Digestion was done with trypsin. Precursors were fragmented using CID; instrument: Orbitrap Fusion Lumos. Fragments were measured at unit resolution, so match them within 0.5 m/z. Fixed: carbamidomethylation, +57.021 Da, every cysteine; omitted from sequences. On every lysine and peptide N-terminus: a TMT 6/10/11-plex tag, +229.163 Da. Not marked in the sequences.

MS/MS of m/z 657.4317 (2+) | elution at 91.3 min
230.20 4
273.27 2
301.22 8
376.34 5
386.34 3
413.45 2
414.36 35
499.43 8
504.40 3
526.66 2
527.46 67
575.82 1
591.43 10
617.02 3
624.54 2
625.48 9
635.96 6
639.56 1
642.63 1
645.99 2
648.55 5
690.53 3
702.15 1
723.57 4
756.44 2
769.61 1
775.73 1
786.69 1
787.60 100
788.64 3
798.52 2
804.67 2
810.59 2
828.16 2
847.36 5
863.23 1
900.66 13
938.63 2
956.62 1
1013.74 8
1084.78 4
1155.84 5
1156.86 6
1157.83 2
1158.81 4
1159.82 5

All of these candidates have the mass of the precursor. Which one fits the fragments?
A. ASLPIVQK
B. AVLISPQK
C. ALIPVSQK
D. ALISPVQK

The peptide is ALIPVSQK (C).

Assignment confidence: 99%
Fragment matches: y1 = 376.34 | y2 = 504.40 | y3 = 591.43 | y4 = 690.53 | y5 = 787.60 | y6 = 900.66 | y7 = 1013.74 | b1 = 301.22 | b2 = 414.36 | b3 = 527.46 | b4 = 624.54 | b5 = 723.57 | b6 = 810.59 | b7 = 938.63 | a1 = 273.27 | a2 = 386.34 | a3 = 499.43 | precursor-H2O++ = 648.55 | y5 iso1 = 788.64